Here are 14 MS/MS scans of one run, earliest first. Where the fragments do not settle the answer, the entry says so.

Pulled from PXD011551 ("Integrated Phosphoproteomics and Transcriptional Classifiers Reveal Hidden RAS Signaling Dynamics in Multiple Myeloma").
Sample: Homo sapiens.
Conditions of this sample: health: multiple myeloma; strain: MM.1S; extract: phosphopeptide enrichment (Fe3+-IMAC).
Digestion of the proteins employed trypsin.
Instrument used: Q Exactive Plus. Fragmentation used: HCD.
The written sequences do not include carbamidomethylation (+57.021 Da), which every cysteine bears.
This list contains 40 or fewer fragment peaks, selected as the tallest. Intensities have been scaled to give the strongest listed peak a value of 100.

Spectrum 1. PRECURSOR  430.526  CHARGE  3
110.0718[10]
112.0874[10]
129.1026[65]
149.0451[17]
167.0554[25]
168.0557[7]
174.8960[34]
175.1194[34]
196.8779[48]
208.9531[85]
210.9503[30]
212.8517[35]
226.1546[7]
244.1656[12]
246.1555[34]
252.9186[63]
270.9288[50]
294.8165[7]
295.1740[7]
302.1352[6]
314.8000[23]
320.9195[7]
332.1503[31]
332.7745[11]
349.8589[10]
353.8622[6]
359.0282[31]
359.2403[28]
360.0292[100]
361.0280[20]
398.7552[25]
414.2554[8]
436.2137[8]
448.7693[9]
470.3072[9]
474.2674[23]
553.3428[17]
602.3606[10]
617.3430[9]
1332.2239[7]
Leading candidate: S(+79.97)QS(+79.97)PKKDIAR
ID confidence: 90%
Matched peaks: {"immonium R-NH3": 112.0874, "y1": 175.1194, "y2": 246.1555, "y3": 359.2403, "y7++": 414.2554, "y8-H3PO4++": 448.7693, "y4": 474.2674, "y5": 602.3606}

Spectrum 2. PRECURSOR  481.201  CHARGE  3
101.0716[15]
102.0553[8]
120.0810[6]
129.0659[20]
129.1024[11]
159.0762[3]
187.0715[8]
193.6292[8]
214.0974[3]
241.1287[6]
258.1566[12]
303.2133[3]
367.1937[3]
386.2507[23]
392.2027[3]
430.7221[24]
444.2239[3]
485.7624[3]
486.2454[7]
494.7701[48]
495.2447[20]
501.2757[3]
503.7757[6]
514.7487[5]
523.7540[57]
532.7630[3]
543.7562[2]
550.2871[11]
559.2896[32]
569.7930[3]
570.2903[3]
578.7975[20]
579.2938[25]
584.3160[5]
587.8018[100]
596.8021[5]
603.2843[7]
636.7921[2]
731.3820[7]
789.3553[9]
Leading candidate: none found

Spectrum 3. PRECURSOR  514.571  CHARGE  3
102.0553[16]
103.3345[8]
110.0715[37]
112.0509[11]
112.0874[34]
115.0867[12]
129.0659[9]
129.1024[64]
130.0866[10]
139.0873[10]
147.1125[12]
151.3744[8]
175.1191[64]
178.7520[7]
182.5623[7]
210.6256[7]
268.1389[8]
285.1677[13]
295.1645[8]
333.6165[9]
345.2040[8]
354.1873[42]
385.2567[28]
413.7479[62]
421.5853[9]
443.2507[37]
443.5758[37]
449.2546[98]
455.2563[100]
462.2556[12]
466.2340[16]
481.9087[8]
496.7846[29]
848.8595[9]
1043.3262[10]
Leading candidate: not identified

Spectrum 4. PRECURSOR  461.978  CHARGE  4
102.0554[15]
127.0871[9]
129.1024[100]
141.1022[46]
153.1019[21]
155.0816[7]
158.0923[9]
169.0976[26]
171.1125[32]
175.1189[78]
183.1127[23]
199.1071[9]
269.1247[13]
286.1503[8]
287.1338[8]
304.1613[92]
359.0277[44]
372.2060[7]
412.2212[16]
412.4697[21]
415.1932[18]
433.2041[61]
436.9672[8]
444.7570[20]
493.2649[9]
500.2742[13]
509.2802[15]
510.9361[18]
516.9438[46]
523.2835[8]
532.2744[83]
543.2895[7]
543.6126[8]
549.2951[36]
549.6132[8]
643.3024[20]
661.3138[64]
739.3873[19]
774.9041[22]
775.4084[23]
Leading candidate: no confident match

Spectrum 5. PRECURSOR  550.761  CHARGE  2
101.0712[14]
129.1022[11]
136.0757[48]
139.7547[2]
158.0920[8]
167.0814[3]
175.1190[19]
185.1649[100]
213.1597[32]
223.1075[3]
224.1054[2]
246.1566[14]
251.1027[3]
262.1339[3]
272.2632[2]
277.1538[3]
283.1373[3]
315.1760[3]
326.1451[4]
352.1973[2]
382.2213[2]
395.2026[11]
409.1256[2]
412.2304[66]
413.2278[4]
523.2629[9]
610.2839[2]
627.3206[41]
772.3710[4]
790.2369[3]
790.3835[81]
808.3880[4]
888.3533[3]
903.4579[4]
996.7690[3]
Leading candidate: none found

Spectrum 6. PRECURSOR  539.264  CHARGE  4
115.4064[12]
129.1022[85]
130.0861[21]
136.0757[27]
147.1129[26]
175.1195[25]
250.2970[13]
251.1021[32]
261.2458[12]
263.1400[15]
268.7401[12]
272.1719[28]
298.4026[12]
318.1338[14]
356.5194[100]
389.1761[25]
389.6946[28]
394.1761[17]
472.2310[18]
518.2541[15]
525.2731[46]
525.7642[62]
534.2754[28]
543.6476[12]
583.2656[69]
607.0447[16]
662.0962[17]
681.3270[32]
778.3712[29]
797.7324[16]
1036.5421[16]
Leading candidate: none found

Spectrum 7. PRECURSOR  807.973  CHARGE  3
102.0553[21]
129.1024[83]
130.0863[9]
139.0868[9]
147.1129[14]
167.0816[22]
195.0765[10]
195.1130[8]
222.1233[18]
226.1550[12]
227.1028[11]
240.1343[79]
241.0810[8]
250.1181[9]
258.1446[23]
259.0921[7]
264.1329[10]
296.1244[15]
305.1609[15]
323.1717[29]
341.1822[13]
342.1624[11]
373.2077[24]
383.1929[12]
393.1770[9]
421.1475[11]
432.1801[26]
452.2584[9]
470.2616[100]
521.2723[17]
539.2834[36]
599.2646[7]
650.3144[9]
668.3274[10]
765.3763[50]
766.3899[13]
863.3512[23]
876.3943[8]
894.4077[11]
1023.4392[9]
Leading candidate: unassigned

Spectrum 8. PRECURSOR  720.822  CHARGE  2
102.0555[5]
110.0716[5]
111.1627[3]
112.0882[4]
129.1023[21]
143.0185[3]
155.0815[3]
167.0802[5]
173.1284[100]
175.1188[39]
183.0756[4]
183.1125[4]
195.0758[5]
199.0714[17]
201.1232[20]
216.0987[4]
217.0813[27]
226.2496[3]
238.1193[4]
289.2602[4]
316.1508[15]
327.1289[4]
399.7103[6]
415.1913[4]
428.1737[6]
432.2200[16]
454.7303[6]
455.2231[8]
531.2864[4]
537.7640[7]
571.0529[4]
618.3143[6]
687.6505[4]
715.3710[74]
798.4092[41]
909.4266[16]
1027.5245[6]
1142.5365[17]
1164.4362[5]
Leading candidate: SIDTQT(+79.97)PSVQER
ID confidence: 99%
Matched peaks: {"immonium E": 102.0555, "immonium R-NH3": 112.0882, "a2": 173.1284, "y1": 175.1188, "b2-H2O": 183.1125, "DT-H2O internal": 199.0714, "b2": 201.1232, "DT internal": 217.0813, "b3": 316.1508, "y7-H3PO4++": 399.7103, "y3-NH3": 415.1913, "y3": 432.2200, "y4": 531.2864, "y5": 618.3143, "y6": 715.3710, "y7-H3PO4": 798.4092, "y9-H3PO4": 1027.5245, "y10-H3PO4": 1142.5365}

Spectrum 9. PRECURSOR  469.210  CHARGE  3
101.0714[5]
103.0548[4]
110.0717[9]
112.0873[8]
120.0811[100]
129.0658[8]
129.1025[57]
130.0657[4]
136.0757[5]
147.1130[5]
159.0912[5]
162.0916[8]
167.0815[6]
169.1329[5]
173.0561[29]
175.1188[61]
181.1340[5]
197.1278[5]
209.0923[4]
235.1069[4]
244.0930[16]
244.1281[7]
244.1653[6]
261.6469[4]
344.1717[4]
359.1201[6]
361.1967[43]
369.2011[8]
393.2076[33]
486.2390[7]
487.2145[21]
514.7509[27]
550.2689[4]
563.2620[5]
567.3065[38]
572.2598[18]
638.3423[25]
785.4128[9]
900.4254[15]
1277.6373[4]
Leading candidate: unidentified

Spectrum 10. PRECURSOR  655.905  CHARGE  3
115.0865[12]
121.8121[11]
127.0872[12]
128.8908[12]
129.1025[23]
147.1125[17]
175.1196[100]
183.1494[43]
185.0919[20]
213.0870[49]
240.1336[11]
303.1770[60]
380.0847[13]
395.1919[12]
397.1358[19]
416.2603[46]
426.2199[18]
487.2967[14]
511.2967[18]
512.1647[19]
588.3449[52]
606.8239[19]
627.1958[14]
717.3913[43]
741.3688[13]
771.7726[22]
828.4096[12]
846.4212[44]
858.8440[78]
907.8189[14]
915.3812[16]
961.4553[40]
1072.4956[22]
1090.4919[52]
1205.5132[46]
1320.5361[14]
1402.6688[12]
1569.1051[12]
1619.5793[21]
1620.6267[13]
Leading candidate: not identified

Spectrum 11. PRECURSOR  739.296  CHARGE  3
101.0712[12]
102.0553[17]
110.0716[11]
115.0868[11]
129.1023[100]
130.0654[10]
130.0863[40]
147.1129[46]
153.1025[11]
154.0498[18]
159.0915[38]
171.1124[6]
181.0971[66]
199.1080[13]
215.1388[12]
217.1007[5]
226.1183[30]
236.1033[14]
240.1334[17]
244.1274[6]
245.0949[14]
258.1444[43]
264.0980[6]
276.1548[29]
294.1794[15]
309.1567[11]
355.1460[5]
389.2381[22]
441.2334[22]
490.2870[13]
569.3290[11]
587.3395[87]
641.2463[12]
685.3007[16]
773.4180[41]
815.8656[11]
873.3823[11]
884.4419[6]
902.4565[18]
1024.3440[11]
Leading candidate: unidentified

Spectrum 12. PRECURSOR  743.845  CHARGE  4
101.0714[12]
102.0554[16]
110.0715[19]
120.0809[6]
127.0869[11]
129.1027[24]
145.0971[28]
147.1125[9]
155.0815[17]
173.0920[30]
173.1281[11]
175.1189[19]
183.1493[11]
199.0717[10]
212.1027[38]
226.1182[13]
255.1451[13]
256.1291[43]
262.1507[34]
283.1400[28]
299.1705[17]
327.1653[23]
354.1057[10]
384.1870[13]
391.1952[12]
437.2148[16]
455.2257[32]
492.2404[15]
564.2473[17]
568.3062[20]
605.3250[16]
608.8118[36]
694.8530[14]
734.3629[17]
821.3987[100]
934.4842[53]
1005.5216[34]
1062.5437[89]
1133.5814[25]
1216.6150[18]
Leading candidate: no peptide assigned

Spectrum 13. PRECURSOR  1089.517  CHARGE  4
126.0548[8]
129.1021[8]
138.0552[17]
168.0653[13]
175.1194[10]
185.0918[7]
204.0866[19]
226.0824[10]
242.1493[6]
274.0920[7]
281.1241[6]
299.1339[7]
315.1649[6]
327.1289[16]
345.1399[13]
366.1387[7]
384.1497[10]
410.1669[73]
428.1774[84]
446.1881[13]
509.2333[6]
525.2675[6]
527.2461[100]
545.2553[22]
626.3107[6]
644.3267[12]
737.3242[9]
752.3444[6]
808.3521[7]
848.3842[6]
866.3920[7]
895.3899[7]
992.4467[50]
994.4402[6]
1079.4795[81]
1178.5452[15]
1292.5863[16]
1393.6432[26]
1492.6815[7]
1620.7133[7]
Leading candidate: unidentified

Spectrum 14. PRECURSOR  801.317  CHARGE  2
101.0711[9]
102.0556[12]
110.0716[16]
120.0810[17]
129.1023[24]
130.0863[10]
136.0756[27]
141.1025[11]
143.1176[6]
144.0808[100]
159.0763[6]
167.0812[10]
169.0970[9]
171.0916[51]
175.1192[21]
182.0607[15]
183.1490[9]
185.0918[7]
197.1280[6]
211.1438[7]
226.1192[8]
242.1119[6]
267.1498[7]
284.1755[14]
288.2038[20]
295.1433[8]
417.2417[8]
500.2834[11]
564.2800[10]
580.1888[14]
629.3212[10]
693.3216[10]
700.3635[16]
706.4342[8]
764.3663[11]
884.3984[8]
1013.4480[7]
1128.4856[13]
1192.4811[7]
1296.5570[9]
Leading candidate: unassigned